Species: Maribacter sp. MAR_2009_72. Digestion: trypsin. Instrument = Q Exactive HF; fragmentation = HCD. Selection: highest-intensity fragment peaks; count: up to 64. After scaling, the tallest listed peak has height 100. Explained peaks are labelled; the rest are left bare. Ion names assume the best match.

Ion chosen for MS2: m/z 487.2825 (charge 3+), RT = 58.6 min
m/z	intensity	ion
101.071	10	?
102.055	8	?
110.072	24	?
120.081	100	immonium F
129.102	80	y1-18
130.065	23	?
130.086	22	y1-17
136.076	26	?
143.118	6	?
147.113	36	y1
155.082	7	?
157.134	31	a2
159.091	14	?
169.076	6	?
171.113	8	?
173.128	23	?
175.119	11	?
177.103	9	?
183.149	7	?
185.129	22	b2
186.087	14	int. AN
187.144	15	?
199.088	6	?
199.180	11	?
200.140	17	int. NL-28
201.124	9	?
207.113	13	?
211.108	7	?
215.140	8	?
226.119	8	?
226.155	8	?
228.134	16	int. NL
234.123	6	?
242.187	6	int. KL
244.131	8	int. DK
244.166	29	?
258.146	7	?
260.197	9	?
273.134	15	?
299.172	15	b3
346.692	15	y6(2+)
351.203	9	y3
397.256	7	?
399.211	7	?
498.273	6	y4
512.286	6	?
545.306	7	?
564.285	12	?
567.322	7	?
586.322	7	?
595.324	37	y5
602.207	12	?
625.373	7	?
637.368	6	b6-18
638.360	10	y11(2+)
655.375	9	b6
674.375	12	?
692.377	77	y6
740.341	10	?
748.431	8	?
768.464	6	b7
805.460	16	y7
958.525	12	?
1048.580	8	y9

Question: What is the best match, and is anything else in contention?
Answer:
#1 LANLDKLPPFGFK, 99%

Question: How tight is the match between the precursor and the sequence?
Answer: Expected m/z 487.2818; deviation +1.5 ppm.

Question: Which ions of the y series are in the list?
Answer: y1, y3, y4, y5, y6, y7, y9 and y11.

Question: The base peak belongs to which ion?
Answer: m/z 120.081: immonium F, the immonium ion of phenylalanine.

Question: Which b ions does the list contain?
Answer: b2, b3, b6 and b7.